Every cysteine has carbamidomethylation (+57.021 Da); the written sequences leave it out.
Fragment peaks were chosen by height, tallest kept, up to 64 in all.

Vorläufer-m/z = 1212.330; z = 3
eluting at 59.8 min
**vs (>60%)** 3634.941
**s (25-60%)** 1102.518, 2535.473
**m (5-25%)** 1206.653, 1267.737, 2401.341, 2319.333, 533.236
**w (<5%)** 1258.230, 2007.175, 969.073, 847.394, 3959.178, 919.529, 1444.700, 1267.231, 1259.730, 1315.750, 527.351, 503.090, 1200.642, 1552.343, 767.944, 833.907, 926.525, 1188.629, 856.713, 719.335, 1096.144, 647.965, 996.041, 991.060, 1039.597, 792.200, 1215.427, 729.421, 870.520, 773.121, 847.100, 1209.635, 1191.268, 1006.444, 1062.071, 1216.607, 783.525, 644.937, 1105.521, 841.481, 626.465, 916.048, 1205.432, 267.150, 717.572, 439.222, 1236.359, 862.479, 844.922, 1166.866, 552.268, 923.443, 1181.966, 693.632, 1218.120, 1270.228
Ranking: {"VSVLKPLDIVTTAGSAGNIVAALQTLPGTQSVGEDGR": 0.90}
Elemental formula: C157H268N44O54; Intensity explained: 31%; Backbone bonds with an ion: 11 of 36; Precursor neutral mass: 3633.968 Da
Peak labels: 527.351 [b5]; 533.236 [y5]; 719.335 [y7]; 767.944 [b16-H2O++]; 847.394 [y8]; 862.479 [b18++]; 1039.597 [b22++]; 1096.144 [b23++]; 1102.518 [y11]; 1206.653 [precursor-NH3+++]; 1258.230 [b26-H2O++]; 1267.231 [b26++]; 1267.737 [b26++ isotope]; 1315.750 [b27++]; 1444.700 [y14]; 2007.175 [b21]; 2319.333 [b24]

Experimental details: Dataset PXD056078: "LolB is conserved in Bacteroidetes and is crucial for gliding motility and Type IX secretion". The sample originates from Flavobacterium johnsoniae. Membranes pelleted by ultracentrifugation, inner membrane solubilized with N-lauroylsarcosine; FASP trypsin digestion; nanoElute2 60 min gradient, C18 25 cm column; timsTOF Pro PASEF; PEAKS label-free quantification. Proteins were digested with trypsin. Spectra from timsTOF Pro.